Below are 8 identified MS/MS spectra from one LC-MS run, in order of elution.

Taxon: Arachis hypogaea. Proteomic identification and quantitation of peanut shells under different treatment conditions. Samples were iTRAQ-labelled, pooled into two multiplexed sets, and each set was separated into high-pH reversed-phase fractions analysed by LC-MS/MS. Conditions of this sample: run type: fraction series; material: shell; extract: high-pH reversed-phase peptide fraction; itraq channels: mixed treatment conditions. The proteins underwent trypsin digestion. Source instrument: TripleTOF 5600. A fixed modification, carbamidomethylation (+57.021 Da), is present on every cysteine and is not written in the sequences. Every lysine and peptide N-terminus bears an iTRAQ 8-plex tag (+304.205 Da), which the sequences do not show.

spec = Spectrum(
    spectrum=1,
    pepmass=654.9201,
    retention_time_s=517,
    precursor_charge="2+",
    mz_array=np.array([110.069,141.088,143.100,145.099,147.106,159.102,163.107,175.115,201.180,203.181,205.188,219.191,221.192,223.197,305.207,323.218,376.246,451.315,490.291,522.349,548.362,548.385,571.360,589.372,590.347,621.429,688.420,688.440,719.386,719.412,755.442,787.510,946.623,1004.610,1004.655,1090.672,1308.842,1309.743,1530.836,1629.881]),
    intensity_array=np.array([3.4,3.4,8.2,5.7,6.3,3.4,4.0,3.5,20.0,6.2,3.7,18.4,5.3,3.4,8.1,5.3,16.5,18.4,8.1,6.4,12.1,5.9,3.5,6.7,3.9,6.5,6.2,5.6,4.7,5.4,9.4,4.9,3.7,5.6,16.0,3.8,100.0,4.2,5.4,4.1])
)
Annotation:
451.315: y1 +K
522.349: y2 +A
621.429: y3 +V
376.246: b1 +A
490.291: b2 +N
589.372: b3 +V
688.420: b4 +V
787.510: b5 +V
571.360: b3-H2O
1308.842: prec
Best candidate: ANVVVAK
Estimated probability: 0.99
Molecular formula: C45[13C]14H105N15[15N]2O15; Monoisotopic mass: 1307.8386 Da; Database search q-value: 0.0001

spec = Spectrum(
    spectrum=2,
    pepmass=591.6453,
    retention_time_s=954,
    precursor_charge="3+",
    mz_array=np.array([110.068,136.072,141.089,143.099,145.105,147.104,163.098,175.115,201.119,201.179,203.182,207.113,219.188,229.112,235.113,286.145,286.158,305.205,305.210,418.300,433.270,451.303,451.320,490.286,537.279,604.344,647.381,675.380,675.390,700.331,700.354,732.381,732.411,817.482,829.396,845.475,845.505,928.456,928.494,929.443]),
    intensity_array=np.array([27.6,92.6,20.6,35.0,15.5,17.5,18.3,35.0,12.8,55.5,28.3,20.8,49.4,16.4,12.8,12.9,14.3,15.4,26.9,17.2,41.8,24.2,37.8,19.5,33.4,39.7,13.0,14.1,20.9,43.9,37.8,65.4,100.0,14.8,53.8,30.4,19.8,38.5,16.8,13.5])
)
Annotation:
537.279: y4
700.331: y5 +Y
829.396: y6 +E
928.456: y7 +V
433.270: b1 +Q
490.286: b2 +G
604.344: b3 +N
675.380: b4 +A
732.381: b5 +G
845.475: b6 +I
286.145: y2-NH3
647.381: a4
817.482: a6
Best candidate: QGNAGIVEYAYQR
Estimated probability: 0.99
Molecular formula: C71[13C]7H121N22[15N]O24; Monoisotopic mass: 1771.9160 Da; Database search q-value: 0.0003

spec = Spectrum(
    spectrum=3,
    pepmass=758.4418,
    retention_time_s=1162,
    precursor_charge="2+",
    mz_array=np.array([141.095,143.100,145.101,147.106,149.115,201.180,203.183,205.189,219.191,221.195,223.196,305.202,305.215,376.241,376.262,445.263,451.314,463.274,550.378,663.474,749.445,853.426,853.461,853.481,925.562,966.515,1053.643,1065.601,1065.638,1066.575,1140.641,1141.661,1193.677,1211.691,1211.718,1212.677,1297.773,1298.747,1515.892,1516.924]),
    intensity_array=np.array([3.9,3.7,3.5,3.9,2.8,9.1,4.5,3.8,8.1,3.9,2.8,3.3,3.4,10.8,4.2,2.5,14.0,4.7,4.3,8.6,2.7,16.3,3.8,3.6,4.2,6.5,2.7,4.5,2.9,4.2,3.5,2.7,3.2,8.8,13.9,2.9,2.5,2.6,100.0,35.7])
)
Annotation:
451.314: y1 +K
550.378: y2 +V
663.474: y3 +L
925.562: y5 +FD
1053.643: y6 +Q
1140.641: y7 +S
376.241: b1 +A
463.274: b2 +S
853.426: b5 +QFD
966.515: b6 +L
1065.601: b7 +V
445.263: b2-H2O
749.445: prec-H2O^2+
1515.892: prec
Best candidate: ASQFDLVK
Estimated probability: 0.99
Molecular formula: C55[13C]14H114N16[15N]2O19; Monoisotopic mass: 1514.8918 Da; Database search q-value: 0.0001

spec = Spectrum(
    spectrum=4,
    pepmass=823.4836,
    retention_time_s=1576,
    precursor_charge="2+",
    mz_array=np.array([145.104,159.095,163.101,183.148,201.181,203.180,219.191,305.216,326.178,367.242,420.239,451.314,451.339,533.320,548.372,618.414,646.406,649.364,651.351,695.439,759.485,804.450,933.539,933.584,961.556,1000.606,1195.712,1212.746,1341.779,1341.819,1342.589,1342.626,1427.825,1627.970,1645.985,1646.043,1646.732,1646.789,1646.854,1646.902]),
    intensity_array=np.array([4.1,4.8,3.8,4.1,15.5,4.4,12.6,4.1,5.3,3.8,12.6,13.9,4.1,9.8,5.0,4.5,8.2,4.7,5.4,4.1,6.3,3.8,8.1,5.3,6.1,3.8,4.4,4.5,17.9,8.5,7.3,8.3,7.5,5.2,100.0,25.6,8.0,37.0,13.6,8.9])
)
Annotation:
451.314: y1 +K
420.239: b1 +D
533.320: b2 +L
646.406: b3 +I
759.485: b4 +L
961.556: b6 +SD
618.414: a3
Best candidate: DLILSDYAK
Estimated probability: 0.90
Molecular formula: C61[13C]14H124N16[15N]2O22; Monoisotopic mass: 1644.9548 Da; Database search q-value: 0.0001; Protein match: MPN domain-containing protein (Ahy_A07g037399, A0A445CIN5); Location: 1995-2003

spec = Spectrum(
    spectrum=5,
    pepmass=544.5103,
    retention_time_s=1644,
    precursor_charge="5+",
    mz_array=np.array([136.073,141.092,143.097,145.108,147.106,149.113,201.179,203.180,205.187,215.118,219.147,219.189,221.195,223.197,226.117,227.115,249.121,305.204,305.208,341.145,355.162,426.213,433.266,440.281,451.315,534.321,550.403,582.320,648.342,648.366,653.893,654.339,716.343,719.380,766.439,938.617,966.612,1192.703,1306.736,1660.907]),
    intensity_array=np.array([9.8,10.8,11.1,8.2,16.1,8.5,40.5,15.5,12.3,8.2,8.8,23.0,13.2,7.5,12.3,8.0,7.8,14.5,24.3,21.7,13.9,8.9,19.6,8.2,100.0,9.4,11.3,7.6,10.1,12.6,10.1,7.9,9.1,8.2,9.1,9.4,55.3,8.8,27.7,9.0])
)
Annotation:
451.315: y1 +K
433.266: b1 +Q
534.321: b2 +T
966.612: b3 +K
1192.703: b5 +PE
1306.736: b6 +N
653.893: b6^2+
766.439: b8^2+ +PQ
1660.907: b9 +E
938.617: a3
226.117: internal PQ
341.145: internal PEN
305.208: intact tag
Best candidate: QTKPENPQEFVDFVK
Estimated probability: 0.99
Molecular formula: C103[13C]21H196N29[15N]3O35; Monoisotopic mass: 2717.5156 Da; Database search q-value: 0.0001; Protein match: glutathione transferase (Ahy_B06g082149, A0A444YMV2); Location: 217-231

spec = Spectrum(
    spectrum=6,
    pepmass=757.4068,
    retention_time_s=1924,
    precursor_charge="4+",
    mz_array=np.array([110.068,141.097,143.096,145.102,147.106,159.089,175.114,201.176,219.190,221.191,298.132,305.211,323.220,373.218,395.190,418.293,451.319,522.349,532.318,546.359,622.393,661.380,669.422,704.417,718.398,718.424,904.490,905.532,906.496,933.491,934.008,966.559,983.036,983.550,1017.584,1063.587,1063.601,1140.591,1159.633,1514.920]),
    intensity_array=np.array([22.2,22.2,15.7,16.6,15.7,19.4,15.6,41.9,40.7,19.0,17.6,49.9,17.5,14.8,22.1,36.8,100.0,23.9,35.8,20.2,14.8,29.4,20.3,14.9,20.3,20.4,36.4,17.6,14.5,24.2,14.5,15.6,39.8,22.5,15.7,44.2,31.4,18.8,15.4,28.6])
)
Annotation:
451.319: y1 +K
522.349: y2 +A
669.422: y3 +F
966.559: y6 +PAE
1063.601: y7 +P
532.318: y7^2+
418.293: b1 +L
546.359: b2 +Q
661.380: b3 +D
718.398: b4 +G
904.490: b5 +W
1017.584: b6 +L
395.190: internal PPAE
305.211: intact tag
Best candidate: LQDGWLENGDKVPPAEFAK
Estimated probability: 0.99
Molecular formula: C117[13C]21H216N33[15N]3O39; Monoisotopic mass: 3025.6641 Da; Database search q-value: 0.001

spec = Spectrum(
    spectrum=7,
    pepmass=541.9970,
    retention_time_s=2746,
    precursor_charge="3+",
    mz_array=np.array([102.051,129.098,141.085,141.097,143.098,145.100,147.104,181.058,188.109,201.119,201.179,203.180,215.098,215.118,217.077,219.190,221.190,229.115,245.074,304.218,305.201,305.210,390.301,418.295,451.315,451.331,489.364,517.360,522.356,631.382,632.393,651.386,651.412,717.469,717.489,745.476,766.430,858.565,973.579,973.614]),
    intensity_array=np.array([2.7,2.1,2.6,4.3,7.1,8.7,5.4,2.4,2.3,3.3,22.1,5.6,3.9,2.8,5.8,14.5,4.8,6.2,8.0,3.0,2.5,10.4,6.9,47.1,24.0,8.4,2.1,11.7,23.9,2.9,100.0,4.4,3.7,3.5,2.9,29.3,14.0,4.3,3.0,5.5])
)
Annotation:
451.315: y1 +K
522.356: y2 +A
651.386: y3 +E
766.430: y4 +D
418.295: b1 +L
517.360: b2 +V
632.393: b3 +D
745.476: b4 +L
858.565: b5 +L
973.579: b6 +D
390.301: a1
489.364: a2
245.074: internal DE
305.210: intact tag
Best candidate: LVDLLDEAK
Estimated probability: 0.99
Molecular formula: C59[13C]14H126N16[15N]2O22; Monoisotopic mass: 1622.9704 Da; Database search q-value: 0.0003

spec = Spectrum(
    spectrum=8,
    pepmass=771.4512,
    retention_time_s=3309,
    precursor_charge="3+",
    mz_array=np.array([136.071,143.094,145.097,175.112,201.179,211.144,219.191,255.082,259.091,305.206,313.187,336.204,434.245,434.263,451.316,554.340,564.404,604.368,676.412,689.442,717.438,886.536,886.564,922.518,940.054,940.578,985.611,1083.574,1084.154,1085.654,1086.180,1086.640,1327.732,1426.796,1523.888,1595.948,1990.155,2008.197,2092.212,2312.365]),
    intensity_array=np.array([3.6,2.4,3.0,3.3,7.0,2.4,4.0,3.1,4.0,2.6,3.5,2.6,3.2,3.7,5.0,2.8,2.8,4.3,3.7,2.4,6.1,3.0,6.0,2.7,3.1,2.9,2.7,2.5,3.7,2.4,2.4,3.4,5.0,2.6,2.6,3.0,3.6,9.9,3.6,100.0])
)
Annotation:
676.412: y6
886.564: y8 +PI
985.611: y9 +V
1595.948: y14
940.054: y17^2+ +LGL
434.263: b1 +E
604.368: b3 +LG
717.438: b4 +L
1327.732: b9
1426.796: b10 +V
1523.888: b11 +P
2312.365: prec
Best candidate: ELGLPVREEVPILAFIGR
Estimated probability: 0.90
Molecular formula: C100[13C]7H178N27[15N]O28; Monoisotopic mass: 2311.3571 Da; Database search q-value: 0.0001